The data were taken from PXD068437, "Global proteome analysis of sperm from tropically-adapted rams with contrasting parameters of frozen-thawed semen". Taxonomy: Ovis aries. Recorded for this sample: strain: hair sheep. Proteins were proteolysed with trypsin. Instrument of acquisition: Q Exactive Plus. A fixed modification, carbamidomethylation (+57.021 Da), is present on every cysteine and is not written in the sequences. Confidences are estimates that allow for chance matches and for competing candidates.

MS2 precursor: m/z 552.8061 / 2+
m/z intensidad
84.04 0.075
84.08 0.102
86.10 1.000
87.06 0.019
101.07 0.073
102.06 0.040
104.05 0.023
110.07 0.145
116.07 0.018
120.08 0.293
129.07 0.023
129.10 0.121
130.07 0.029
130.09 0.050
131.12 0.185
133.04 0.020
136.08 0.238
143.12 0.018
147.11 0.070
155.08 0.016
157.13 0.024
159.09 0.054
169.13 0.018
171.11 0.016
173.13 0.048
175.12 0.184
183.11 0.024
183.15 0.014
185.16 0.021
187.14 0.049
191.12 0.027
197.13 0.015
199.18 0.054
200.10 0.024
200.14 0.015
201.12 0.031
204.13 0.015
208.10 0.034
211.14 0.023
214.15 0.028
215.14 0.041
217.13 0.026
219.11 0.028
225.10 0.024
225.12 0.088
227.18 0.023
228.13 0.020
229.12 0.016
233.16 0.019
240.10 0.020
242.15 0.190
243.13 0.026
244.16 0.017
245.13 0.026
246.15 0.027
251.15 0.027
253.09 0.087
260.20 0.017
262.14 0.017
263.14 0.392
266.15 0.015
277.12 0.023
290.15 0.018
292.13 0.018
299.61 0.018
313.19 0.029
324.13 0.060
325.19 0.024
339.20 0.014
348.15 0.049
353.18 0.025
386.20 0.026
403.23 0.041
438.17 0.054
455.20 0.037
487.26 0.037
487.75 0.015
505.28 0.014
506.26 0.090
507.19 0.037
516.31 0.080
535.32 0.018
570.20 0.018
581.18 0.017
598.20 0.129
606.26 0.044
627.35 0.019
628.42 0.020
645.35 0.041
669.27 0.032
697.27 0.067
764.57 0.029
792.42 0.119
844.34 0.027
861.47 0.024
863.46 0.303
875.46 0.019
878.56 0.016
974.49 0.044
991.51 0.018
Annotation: 84.04 (immonium E-H2O) | 86.10 (immonium L/I) | 101.07 (immonium Q) | 102.06 (immonium E) | 120.08 (immonium F) | 175.12 (y1) | 191.12 (internal-AF-CO) | 199.18 (internal-LL-CO) | 200.10 (internal-QA) | 201.12 (internal-LD-CO) | 214.15 (a2) | 215.14 (internal-EL-CO) | 219.11 (internal-AF) | 225.12 (b2-NH3) | 227.18 (internal-LL) | 229.12 (internal-LD) | 242.15 (b2) | 243.13 (internal-EL) | 277.12 (internal-FE) | 290.15 (y2) | 313.19 (b3) | 348.15 (internal-AFE) | 386.20 (y3-NH3) | 403.23 (y3) | 487.26 (y8-H2O^2) | 487.75 (y8-NH3^2) | 516.31 (y4) | 627.35 (y5-H2O) | 645.35 (y5) | 792.42 (y6) | 863.46 (y7) | 974.49 (y8-NH3) | 991.51 (y8)
Likeliest peptide: LQAFELLDR - 0.99
Formula: C50H81N13O15; Matched intensity: 51%; Bonds covered: 8 of 8; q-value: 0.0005